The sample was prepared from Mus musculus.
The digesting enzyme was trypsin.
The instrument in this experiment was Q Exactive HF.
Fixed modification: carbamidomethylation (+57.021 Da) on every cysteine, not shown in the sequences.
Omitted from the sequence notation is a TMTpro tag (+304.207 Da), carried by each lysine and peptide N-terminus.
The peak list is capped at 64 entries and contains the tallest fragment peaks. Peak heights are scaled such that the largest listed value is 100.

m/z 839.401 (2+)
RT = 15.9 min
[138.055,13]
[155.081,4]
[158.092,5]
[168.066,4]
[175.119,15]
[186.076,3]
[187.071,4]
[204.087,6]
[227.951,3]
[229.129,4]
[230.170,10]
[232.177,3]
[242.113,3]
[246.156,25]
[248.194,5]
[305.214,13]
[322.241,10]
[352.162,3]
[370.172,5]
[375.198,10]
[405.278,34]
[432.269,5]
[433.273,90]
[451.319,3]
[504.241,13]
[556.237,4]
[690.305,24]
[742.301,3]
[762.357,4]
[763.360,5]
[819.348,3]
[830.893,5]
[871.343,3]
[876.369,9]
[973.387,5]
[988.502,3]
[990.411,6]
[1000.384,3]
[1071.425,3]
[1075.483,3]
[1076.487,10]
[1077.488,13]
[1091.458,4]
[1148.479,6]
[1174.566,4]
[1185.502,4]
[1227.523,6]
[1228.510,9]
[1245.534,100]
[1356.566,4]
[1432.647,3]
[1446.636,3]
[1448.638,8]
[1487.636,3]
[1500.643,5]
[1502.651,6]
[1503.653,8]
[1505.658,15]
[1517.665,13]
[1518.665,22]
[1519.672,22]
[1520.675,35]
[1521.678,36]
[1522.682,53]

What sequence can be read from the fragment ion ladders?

The precursor at m/z 839.401 with charge 2+ has a neutral mass of 1676.787 Da.

The y ions, taken from the C-terminus, build up from water plus a proton (19.018):
y1 175.119: +156.101 = R
y2 246.156: +71.037 = A
y3 375.198: +129.042 = E
y4 504.241: +129.043 = E
y? 690.305: +186.064 = possibly W, or A + D, or E + G
y? 819.348: +129.043 = E
y? 876.369: +57.021 = G
y? 990.411: +114.042 = N
y? 1091.458: +101.047 = T
y? 1148.479: +57.021 = G
y? 1245.534: +97.055 = P
What remains between the final y ion and the whole peptide (MH+)? 432.26 = Q with the terminal +304.21

Beginning at a proton (1.007), read the b ions from the N-terminus:
b1 433.273: +432.266 = Q with the terminal +304.21
b? 988.502: +555.229 = residues left unassigned
b? 1174.566: +186.064 = possibly W, or A + D, or E + G
b? 1432.647: +258.081 = possibly E + E
End of the b ladder to MH+ - H2O: 227.14 = possibly A + R, or L/I + N, or Q + V

What the steps support is QPGTNGE(186.064 Da)EEAR; they leave the rest open.

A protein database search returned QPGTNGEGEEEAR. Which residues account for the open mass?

The gap of 186.064 is GE, calculated 186.064.
Peptide mass: 1676.793 Da (calculated).

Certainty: 0.99
Ions assigned:
m/z 1245.534: y12
m/z 433.273: b1
m/z 405.278: a1
m/z 246.156: y2
m/z 690.305: y6
m/z 175.119: y1
m/z 305.214: tag ion
m/z 504.241: y4
m/z 375.198: y3
m/z 876.369: y8
m/z 1228.510: y12-NH3
m/z 990.411: y9
m/z 1227.523: y12-H2O
m/z 1148.479: y11
m/z 973.387: y9-NH3
m/z 158.092: y1-NH3
m/z 370.172: internal-PGTN
m/z 830.893: precursor-NH3^2
m/z 556.237: internal-PGTNGE
m/z 1091.458: y10
m/z 155.081: internal-PG
m/z 229.129: y2-NH3
m/z 1174.566: b9
m/z 187.071: internal-GE
m/z 1432.647: b11
m/z 988.502: b7
m/z 819.348: y7